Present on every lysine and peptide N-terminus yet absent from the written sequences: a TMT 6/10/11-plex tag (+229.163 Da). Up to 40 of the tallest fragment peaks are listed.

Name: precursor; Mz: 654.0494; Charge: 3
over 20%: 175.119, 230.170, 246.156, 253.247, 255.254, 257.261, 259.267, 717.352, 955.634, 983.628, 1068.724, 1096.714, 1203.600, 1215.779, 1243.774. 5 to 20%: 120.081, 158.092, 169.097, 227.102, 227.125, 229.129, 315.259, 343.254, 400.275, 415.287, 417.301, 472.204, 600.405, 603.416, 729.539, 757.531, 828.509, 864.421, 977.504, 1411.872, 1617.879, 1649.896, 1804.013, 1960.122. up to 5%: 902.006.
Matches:
  LGKPEIFPASTDAR: 0.99
Mods: only the fixed ones
Elemental formula: C83[13C]8H148N20[15N]2O25
Calculated mass: 1959.1195 Da
Precursor mass error: +3.5 ppm
Identified fragments:
246.16	y2
983.63	b5
230.17	tag ion
1243.77	b7
1096.71	b6
1203.60	y11
1215.78	a7
955.63	a5
1068.72	a6
175.12	y1
717.35	y7
757.53	b3
729.54	a3
1960.12	prec
315.26	a1
158.09	y1-NH3
343.25	b1
229.13	y2-NH3
864.42	y8
472.20	int. PASTD
227.10	int. PE
400.28	b2
977.50	y9
169.10	int. PA
120.08	imm. F
1411.87	b9
1617.88	y13
415.29	int. GK

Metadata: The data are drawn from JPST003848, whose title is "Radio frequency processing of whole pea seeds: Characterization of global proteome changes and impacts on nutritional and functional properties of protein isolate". The sample was prepared from Lathyrus oleraceus subsp. oleraceus. Protein isolate from pea seeds, TMT labelling, fractionation into 8 fractions per plex, LC-MS/MS on Q Exactive. Recorded for this sample: material: seed protein isolate. Digestion was done with trypsin. The peptides were measured on Q Exactive.